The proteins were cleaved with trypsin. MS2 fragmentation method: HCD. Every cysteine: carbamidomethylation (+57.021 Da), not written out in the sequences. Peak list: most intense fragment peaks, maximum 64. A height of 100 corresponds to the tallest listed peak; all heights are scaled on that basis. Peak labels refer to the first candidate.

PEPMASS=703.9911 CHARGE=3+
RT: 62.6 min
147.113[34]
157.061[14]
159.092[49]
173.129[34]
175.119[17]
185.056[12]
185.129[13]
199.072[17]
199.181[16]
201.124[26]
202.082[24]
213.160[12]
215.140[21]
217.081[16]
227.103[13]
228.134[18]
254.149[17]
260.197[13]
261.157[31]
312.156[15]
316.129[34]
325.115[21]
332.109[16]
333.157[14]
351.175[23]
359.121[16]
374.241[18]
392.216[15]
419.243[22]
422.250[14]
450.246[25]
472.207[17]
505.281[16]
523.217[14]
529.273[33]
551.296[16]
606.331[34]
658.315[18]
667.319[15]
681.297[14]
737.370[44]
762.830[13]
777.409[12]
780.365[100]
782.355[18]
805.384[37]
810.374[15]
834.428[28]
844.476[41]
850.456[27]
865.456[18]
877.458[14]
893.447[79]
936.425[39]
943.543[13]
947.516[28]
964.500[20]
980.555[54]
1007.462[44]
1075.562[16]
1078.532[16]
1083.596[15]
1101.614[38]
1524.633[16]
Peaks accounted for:
m/z 147.11: y1
m/z 392.22: y4
m/z 529.27: y5
m/z 658.32: y6
m/z 805.38: y7
m/z 936.43: y8
m/z 1007.46: y9
m/z 1524.63: y13
m/z 762.83: y13 2+
m/z 202.08: b2
m/z 185.06: b2-NH3
m/z 332.11: internal TDD
m/z 159.09: immonium W
Best match: SNGTLLTDDWAMFEHTGSK [0.99]
Modified residues: none | Calculated monoisotopic mass: 2108.9473 Da | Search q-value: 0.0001 | Order taken from the database: S1-N2, G3-L6, T7-W10, T16-S18
Further peaks fit a co-eluting peptide: ESLNNLMTMLNK (2+, m/z 704.35): b2 217.08, y2 261.16, y3 374.24, y4 505.28, y5 606.33, y6 737.37, y7 850.46, y8 964.50, y9 1078.53